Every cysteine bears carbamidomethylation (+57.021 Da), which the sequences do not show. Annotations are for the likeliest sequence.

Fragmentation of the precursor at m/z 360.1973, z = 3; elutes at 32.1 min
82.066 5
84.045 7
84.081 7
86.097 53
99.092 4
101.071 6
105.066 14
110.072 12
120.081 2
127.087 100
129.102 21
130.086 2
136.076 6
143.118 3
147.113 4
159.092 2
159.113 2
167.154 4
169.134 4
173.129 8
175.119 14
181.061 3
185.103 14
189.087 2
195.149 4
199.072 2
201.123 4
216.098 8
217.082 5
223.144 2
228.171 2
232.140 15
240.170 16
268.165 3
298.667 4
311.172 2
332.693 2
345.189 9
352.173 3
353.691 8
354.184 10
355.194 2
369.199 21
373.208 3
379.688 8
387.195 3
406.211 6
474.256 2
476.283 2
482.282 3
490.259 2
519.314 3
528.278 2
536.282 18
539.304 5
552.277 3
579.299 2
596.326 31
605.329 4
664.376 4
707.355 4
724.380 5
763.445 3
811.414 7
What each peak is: -
Ranking: unassigned
Neutral mass: 1077.570 Da

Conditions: Species of origin: Mus musculus. Conditions of this sample: genotype: wild type. Protease: trypsin. The peptide ions were fragmented by HCD; the mass spectrometer was Q Exactive Plus.